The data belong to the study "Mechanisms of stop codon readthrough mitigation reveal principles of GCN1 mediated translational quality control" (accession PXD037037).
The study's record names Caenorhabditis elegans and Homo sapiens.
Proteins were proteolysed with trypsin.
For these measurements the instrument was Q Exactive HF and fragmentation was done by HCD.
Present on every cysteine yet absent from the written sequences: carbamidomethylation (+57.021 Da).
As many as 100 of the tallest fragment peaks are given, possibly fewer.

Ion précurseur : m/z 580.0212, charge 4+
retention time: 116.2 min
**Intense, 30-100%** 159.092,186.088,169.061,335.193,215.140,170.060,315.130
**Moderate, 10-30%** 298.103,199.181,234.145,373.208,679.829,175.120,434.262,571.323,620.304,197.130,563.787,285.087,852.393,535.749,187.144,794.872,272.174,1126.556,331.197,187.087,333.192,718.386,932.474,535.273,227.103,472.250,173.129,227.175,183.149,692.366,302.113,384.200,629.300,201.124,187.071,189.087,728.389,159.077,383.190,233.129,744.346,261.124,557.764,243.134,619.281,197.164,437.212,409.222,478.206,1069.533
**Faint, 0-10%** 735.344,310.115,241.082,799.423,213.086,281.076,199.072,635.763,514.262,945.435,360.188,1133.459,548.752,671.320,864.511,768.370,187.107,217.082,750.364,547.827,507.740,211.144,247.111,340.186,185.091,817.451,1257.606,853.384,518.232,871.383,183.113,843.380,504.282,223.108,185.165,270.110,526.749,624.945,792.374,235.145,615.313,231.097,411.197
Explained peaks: y3-H2O++ = 159.092, b2-NH3 = 169.061, internal VT-CO = 173.129, internal VT-H2O = 183.113, b2 = 186.088, internal TS = 189.087, internal DT-H2O = 199.072, internal VT = 201.124, internal TE-H2O = 213.086, internal EL-CO = 215.140, internal DT = 217.082, internal TE = 231.097, y2 = 234.145, internal EL = 243.134, b3-NH3 = 298.103, internal WD = 302.113, internal GHD = 310.115, b3 = 315.130, y3 = 335.193, internal VFH = 384.200, y4 = 434.262, y9++ = 535.273, y10++ = 563.787, y5 = 571.323, y11-H2O++ = 620.304, y11++ = 629.300, y12-NH3++ = 671.320, y12++ = 679.829, y6 = 718.386, y13-H2O++ = 735.344, y13++ = 744.346, y14++ = 794.872, y7 = 817.451, y15-H2O++ = 843.380, y15++ = 852.393, y8 = 932.474, y16++ = 945.435, y9 = 1069.533, y10 = 1126.556, y11 = 1257.606
Candidate peptides: {"GQELWDTETMGHDVFHVTSK": "99%"}
PTMs: none
Elemental formula: C101H149N27O34S
Explained intensity: 54%
Backbone bonds with an ion: 17 of 19
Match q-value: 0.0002
Neutral mass: 2316.056 Da